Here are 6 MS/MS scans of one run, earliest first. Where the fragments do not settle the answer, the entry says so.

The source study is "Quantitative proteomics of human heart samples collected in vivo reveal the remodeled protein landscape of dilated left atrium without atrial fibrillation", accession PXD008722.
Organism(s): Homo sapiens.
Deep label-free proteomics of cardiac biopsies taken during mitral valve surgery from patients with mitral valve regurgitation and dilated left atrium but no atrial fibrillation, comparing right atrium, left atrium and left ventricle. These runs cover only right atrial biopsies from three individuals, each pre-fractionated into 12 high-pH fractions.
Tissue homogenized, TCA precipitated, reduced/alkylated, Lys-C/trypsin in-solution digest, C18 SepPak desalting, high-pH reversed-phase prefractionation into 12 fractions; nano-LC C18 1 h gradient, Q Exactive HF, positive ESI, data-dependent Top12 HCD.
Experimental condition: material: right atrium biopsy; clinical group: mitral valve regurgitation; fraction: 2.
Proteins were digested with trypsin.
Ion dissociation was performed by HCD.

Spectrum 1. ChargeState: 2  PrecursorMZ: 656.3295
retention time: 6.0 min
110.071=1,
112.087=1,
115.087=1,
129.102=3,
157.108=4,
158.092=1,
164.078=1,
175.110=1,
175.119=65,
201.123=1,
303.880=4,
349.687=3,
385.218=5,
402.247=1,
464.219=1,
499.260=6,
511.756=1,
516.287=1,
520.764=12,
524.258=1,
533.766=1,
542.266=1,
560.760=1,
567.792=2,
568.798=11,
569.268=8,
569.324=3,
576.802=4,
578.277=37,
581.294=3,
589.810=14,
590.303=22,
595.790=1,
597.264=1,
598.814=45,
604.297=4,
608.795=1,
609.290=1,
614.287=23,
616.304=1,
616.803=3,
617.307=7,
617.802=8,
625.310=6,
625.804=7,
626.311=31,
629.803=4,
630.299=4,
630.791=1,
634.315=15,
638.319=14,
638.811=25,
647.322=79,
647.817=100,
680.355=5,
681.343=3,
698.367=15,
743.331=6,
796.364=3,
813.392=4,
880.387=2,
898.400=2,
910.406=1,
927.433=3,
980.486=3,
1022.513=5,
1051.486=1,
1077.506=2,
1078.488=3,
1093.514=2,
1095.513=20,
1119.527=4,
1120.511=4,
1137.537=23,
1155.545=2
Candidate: DLRNDEHTRR, probability 0.99
Theoretical neutral mass: 1310.6440 Da
Bond coverage: 8 of 9
From protein: Transforming protein RhoA (RHOA, P61586)
Species: Homo sapiens
Precursor neutral mass: 1310.644 Da
Fragment ions:
mz,ion
110.071,Imm-H
112.087,Imm-R-NH3
157.108,y1-H2O
158.092,y1-NH3
175.119,y1
201.123,a2
349.687,y5++
385.218,b3
464.219,y7++
499.260,b4
524.258,int(EHTR)
542.266,y8++
560.760,b9-NH3++
569.268,b9++
569.324,y4
589.810,y9-H2O++
590.303,y9-NH3++
597.264,b5-NH3
598.814,y9++
614.287,b5
647.322,prec-H2O++
647.817,prec-NH3++
680.355,y5-H2O
681.343,y5-NH3
698.367,y5
743.331,b6
796.364,y6-NH3
813.392,y6
880.387,b7
910.406,y7-NH3
927.433,y7
1119.527,b9-H2O
1120.511,b9-NH3
1137.537,b9

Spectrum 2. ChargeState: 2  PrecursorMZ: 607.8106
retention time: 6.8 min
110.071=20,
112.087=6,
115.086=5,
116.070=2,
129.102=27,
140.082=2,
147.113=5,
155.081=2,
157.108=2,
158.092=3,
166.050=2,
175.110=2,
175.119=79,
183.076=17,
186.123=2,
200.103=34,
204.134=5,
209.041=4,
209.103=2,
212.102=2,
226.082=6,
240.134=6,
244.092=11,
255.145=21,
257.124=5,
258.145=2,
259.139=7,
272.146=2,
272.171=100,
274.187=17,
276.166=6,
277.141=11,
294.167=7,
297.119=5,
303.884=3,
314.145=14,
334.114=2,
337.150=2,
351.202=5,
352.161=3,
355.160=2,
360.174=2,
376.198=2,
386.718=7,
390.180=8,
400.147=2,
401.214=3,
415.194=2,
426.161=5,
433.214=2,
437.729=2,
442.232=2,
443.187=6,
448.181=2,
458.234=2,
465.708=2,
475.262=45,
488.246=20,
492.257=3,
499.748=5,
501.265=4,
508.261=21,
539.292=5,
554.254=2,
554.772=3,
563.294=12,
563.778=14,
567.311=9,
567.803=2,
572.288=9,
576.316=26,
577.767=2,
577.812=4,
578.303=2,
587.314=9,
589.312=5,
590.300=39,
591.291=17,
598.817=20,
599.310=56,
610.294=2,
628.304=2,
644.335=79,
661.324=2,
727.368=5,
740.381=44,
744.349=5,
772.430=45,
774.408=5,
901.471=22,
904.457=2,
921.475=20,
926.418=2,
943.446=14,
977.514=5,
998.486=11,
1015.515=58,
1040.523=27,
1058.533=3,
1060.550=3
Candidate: AQNEKGVSEPR, probability 0.99
Theoretical neutral mass: 1213.6051 Da
Bond coverage: 10 of 10
From protein: Titin (TTN, Q8WZ42)
Species: Homo sapiens
Precursor neutral mass: 1213.607 Da
Fragment ions:
mz,ion
112.087,Imm-R-NH3
157.108,y1-H2O
158.092,y1-NH3
175.119,y1
183.076,b2-NH3
186.123,int(KG)
200.103,b2
226.082,int(NE-H2O)
240.134,int(EK-H2O)
244.092,int(NE)
255.145,y2-NH3
258.145,int(EK)
272.171,y2
277.141,b5-H2O++
297.119,b3-NH3
314.145,b3
386.718,y7++
401.214,y3
415.194,a4
426.161,b4-NH3
442.232,y8-H2O++
443.187,b4
488.246,y4
499.748,y9-NH3++
508.261,y9++
554.254,b5-NH3
563.778,y10-NH3++
572.288,y10++
587.314,y5
610.294,b6-H2O
628.304,b6
644.335,y6
727.368,b7
772.430,y7
901.471,y8
926.418,b9-NH3
943.446,b9
998.486,y9-NH3
1015.515,y9

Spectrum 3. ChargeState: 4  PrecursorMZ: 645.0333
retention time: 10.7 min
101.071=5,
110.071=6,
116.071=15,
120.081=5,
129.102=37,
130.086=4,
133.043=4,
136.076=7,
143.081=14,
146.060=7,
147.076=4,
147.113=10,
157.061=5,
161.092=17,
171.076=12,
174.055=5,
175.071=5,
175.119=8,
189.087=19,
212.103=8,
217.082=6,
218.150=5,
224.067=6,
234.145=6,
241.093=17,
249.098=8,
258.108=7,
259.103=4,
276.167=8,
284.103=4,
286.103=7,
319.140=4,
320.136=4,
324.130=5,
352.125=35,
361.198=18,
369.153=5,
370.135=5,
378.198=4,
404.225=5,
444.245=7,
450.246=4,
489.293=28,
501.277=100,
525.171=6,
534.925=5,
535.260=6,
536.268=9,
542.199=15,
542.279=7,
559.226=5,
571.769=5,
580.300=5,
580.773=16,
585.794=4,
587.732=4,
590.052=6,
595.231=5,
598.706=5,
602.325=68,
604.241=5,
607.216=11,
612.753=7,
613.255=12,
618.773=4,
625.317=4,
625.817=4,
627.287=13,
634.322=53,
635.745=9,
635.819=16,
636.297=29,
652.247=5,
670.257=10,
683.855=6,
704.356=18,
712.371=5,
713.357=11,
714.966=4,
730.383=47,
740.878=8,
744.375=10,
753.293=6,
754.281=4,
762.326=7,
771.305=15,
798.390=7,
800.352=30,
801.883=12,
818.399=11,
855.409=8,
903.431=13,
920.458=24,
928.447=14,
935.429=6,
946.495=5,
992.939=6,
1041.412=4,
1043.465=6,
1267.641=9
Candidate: STSSETDC(cam)NDNVPSHKNPASSQSK, probability 0.99
Theoretical neutral mass: 2576.1045 Da
Bond coverage: 17 of 23
From protein: GRB2-associated-binding protein 1 (GAB1, Q13480)
Species: Homo sapiens
Precursor neutral mass: 2576.104 Da
Fragment ions:
mz,ion
101.071,Imm-Q
110.071,Imm-H
129.102,y1-H2O
130.086,y1-NH3
133.043,Imm-C(cam)
147.113,y1
161.092,a2
171.076,b2-H2O
189.087,b2
234.145,y2
258.108,b3-H2O
450.246,int(PSHK)
536.268,y5
542.279,y10++
585.794,y11++
625.317,y12-H2O++
625.817,y12-H2O++ M+1
634.322,y12++
683.855,y13++
704.356,y7
740.878,y14++
798.390,y15++
818.399,y8
855.409,y16++
935.429,y17++
946.495,y9
992.939,y18++
1043.465,y19++
1267.641,y12

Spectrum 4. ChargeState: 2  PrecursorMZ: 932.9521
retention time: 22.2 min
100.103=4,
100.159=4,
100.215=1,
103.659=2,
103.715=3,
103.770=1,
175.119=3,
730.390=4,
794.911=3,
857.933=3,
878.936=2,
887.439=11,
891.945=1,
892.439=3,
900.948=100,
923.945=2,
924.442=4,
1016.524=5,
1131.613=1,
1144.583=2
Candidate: M(ox)EEANIQPNRVTYQR, probability 0.60
Precursor neutral mass: 1863.890 Da
Fragment ions:
mz,ion
175.119,y1
730.390,y12++
794.911,y13++
900.948,prec-CH4SO++
923.945,prec-H2O++
924.442,prec-NH3++
1016.524,y8-NH3
1144.583,y9-NH3

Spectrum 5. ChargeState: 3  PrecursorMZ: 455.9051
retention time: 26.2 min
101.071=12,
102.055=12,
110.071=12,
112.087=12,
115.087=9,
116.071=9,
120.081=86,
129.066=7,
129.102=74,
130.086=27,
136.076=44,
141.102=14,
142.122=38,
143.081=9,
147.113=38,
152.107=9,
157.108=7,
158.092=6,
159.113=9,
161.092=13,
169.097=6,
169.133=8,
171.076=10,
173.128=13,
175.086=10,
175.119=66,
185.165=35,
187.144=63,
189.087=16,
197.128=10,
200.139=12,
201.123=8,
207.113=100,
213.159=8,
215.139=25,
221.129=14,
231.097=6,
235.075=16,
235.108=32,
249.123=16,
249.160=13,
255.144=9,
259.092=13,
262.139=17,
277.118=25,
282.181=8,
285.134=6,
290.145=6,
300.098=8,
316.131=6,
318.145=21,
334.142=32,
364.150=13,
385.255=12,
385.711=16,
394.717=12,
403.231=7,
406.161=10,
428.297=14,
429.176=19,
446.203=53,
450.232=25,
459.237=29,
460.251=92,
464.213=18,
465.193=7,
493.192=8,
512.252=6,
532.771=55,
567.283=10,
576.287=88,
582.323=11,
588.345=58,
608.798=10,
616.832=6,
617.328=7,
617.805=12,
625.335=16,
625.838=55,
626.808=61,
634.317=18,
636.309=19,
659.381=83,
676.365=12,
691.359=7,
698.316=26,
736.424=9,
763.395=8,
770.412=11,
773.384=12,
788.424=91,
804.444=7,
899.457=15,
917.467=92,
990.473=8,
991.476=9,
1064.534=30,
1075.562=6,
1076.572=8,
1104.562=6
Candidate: ITSFEEAKGLDR, probability 0.99
Theoretical neutral mass: 1364.6936 Da
Bond coverage: 11 of 11
From protein: Protein phosphatase 3 catalytic subunit alpha (PPP3CA, Q08209)
Species: Homo sapiens
Precursor neutral mass: 1364.693 Da
Fragment ions:
mz,ion
102.055,Imm-E
112.087,Imm-R-NH3
120.081,Imm-F
157.108,y1-H2O
158.092,y1-NH3
161.092,int(TS-CO)
171.076,int(TS-H2O)
175.119,y1
187.144,a2
189.087,int(TS)
197.128,b2-H2O
200.139,int(AK)
207.113,int(SF-CO)
215.139,b2
231.097,int(EE-CO)
235.108,int(SF)
249.123,int(FE-CO)
259.092,int(EE)
277.118,int(FE)
290.145,y2
364.150,int(SFE)
385.711,y7-H2O++
394.717,y7++
403.231,y3
406.161,int(FEE)
450.232,prec-NH3+++
459.237,y8++
460.251,y4
493.192,int(SFEE)
532.771,y9++
567.283,y10-H2O++
576.287,y10++
588.345,y5
617.805,y11-H2O++
626.808,y11++
659.381,y6
770.412,y7-H2O
788.424,y7
899.457,y8-H2O
917.467,y8
1064.534,y9

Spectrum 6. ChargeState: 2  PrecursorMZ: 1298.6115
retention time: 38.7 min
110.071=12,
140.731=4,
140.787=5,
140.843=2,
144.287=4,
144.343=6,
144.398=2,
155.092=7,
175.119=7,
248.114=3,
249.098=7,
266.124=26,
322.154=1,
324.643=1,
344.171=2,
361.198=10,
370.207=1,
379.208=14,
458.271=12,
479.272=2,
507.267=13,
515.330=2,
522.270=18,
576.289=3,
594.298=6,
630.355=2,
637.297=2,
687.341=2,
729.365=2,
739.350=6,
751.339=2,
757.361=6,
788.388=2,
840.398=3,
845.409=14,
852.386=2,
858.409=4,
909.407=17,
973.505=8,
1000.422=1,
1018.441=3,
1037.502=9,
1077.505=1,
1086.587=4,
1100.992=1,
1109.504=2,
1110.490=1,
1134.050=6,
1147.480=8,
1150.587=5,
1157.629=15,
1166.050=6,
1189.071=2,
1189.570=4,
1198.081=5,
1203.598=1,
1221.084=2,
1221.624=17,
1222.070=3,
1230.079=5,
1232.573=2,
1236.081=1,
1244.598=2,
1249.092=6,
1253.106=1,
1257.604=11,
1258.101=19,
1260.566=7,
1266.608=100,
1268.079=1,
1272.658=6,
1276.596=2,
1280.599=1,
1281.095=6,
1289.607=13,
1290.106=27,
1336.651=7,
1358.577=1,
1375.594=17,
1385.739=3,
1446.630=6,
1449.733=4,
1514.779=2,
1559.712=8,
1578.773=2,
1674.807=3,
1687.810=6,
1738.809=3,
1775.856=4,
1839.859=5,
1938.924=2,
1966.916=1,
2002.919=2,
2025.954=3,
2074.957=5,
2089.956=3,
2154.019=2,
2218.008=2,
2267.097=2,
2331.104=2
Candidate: HQIQSYTC(cam)EIDALKGTNDSLM(ox)R, probability 0.99
Theoretical neutral mass: 2595.2057 Da
Bond coverage: 20 of 21
From protein: Desmin (DES, P17661)
Species: Homo sapiens
Precursor neutral mass: 2595.208 Da
Fragment ions:
mz,ion
110.071,Imm-H
175.119,y1
248.114,b2-H2O
249.098,b2-NH3
266.124,b2
322.154,y2
361.198,b3-H2O
370.207,int(QIQ)
379.208,b3
458.271,y4-CH4SO
479.272,a4
507.267,b4
522.270,y4
576.289,b5-H2O
594.298,b5
637.297,y5
687.341,y6-CH4SO
729.365,a6
739.350,b6-H2O
751.339,y6
757.361,b6
788.388,y7-CH4SO
840.398,b7-H2O
845.409,y8-CH4SO
852.386,y7
858.409,b7
909.407,y8
973.505,y9-CH4SO
1000.422,b8-H2O
1018.441,b8
1037.502,y9
1077.505,y19-CH4SO++
1086.587,y10-CH4SO
1100.992,y19-NH3++
1109.504,y19++
1134.050,y20-CH4SO++
1147.480,b9
1150.587,y10
1157.629,y11-CH4SO
1166.050,y20++
1198.081,y21-CH4SO++
1221.084,y21-H2O++
1221.624,y11
1230.079,y21++
1232.573,a10
1260.566,b10
1266.608,prec-CH4SO++
1272.658,y12-CH4SO
1289.607,prec-H2O++
1290.106,prec-NH3++
1336.651,y12
1358.577,b11-NH3
1375.594,b11
1385.739,y13-CH4SO
1446.630,b12
1449.733,y13
1514.779,y14-CH4SO
1559.712,b13
1578.773,y14
1674.807,y15-CH4SO
1687.810,b14
1738.809,y15
1775.856,y16-CH4SO
1839.859,y16
1938.924,y17-CH4SO
2002.919,y17
2025.954,y18-CH4SO
2074.957,b18
2089.956,y18
2154.019,y19-CH4SO
2218.008,y19
2267.097,y20-CH4SO
2331.104,y20